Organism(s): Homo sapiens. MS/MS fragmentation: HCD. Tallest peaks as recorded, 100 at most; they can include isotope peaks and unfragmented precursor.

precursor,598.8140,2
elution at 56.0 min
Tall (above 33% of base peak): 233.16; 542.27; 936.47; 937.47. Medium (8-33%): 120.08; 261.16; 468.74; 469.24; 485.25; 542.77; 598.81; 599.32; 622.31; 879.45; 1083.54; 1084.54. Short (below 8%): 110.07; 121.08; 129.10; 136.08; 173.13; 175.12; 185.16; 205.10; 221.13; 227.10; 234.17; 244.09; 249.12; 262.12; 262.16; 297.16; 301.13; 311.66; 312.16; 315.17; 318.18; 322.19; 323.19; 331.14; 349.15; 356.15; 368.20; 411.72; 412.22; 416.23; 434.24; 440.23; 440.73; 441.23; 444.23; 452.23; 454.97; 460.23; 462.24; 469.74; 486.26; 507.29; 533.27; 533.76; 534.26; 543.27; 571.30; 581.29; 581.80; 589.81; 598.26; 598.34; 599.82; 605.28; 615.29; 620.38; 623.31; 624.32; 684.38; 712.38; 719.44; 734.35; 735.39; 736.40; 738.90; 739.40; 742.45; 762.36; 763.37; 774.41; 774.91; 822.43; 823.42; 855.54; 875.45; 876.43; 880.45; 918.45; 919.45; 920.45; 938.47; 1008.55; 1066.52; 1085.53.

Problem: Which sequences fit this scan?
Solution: IFGGSIHYFR
How sure: almost certain, 99%
Also possible: none found

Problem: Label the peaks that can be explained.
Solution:
- 110.07: H immonium
- 120.08: F immonium
- 121.08: F immonium M+1
- 136.08: Y immonium
- 175.12: y(1)
- 205.10: FG internal
- 233.16: a(2)
- 234.17: a(2) M+1
- 261.16: b(2)
- 262.12: FGG internal
- 262.16: b(2) M+1
- 301.13: HY internal
- 315.17: GGSI internal
- 318.18: b(3)
- 322.19: y(2)
- 323.19: y(2) M+1
- 349.15: FGGS internal
- 368.20: y(5)++
- 411.72: y(6)++
- 412.22: y(6)++ M+1
- 434.24: a(5)
- 440.23: y(7)++
- 440.73: y(7)++ M+1
- 441.23: y(7)++ M+2
- 444.23: b(5)-H2O
- 462.24: b(5)
- 468.74: y(8)++
- 469.24: y(8)++ M+1
- 469.74: y(8)++ M+2
- 485.25: y(3)
- 486.26: y(3) M+1
- 533.27: y(9)-H2O++
- 533.76: y(9)-NH3++
- 542.27: y(9)++
- 542.77: y(9)++ M+1
- 543.27: y(9)++ M+2
- 589.81: parent-H2O++
- 598.81: parent++
- 599.32: parent++ M+1
- 599.82: parent++ M+2
- 605.28: y(4)-NH3
- 622.31: y(4)
- 623.31: y(4) M+1
- 624.32: y(4) M+2
- 684.38: a(7)
- 712.38: b(7)
- 735.39: y(5)
- 736.40: y(5) M+1
- 822.43: y(6)
- 823.42: y(6) M+1
- 875.45: b(8)
- 879.45: y(7)
- 880.45: y(7) M+1
- 918.45: y(8)-H2O
- 919.45: y(8)-NH3
- 920.45: y(8)-NH3 M+1
- 936.47: y(8)
- 937.47: y(8) M+1
- 938.47: y(8) M+2
- 1066.52: y(9)-NH3
- 1083.54: y(9)
- 1084.54: y(9) M+1

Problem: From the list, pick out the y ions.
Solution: y1, y2, y3, y4, y5, y6, y7, y8 and y9.

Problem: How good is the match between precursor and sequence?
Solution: The expected m/z is 598.8142, making the error -0.3 ppm.

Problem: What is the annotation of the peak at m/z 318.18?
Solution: m/z 318.18 = b(3); the first 3 residues (IFG), charge 1+.

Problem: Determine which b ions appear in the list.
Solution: b2, b3, b5, b7 and b8.